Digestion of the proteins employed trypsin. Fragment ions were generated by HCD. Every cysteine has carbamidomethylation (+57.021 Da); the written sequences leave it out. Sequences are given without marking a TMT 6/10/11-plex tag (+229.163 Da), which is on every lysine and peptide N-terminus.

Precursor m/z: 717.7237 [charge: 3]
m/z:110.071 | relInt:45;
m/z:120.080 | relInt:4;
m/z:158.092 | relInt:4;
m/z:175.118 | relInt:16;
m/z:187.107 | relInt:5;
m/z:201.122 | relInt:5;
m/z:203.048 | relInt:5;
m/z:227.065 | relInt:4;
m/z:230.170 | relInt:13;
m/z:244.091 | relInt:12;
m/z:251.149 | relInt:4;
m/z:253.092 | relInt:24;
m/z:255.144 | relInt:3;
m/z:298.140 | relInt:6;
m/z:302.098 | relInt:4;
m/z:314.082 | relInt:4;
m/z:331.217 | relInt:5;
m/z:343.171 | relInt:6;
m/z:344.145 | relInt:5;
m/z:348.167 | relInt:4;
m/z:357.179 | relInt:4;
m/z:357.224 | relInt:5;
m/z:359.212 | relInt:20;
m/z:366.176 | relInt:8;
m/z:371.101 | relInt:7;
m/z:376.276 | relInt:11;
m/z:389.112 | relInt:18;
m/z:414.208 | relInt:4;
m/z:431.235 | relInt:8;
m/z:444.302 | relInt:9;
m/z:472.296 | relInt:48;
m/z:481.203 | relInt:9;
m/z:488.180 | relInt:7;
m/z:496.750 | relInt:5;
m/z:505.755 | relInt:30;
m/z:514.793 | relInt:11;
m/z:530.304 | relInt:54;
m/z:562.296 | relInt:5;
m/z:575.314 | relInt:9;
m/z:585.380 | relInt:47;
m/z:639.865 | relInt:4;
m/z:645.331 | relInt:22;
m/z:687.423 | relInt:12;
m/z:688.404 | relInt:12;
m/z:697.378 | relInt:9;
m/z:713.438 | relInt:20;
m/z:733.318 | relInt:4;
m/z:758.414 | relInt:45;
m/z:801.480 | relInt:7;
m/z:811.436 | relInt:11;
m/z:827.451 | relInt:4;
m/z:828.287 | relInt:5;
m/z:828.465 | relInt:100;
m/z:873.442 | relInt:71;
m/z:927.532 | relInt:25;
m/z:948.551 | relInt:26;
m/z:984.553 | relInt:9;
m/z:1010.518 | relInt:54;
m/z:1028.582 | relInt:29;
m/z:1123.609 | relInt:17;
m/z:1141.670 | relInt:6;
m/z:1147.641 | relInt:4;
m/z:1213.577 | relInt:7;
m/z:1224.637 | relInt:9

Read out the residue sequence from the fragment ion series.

With m/z 717.7237 and charge 3+, the precursor has a neutral mass of 2150.149 Da.

y series, C-terminal end first, starting from the mass of water plus a proton (19.018):
y1 175.118: +156.100 = R
y? 431.235: +256.117 = possibly Q + Q
y? 530.304: +99.069 = V
y? 645.331: +115.027 = D
y? 758.414: +113.083 = L/I
y? 873.442: +115.028 = D
y? 1224.637: +351.195 = an open gap
From: last y ion; to: whole peptide (MH+); difference: 926.52 = an open gap

b series, reading in from the N-terminus, initial value a proton (1.007):
b1 359.212: +358.205 = E with the terminal +229.16
b2 472.296: +113.084 = L/I
b3 585.380: +113.084 = L/I
b4 713.438: +128.058 = Q
b5 828.465: +115.027 = D
b6 927.532: +99.067 = V
b7 1028.582: +101.050 = T
b8 1141.670: +113.088 = L/I

Joining the ladders at b 1141.670 and y 873.442: 137.05 = H

Reading, N- to C-terminus: ELLQDVTLHDLDV[256.117 Da]R (unresolved stretches are given as masses). I and L are not distinguished.

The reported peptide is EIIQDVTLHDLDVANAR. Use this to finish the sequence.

256.117: ANA, 256.117 by calculation
Peptide mass: 2150.153 Da (calculated).

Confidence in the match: very high, 99%
What each peak is: 110.071 = imm(H), 158.092 = y1-NH3, 175.118 = y1, 201.122 = int(VT), 230.170 = cleaved tag, 244.091 = int(QD), 251.149 = int(LH), 253.092 = int(HD), 331.217 = a1, 343.171 = y3-NH3, 344.145 = int(DLD), 357.179 = int(IQD), 359.212 = b1, 366.176 = int(LHD), 414.208 = y4-NH3, 431.235 = y4, 444.302 = a2, 472.296 = b2, 481.203 = int(HDLD), 496.750 = y9-H2O++, 505.755 = y9++, 530.304 = y5, 562.296 = y10++, 585.380 = b3, 639.865 = b9++, 645.331 = y6, 697.378 = b10++, 713.438 = b4, 758.414 = y7, 811.436 = b12++, 828.465 = b5, 873.442 = y8, 927.532 = b6, 1028.582 = b7, 1141.670 = b8, 1224.637 = y11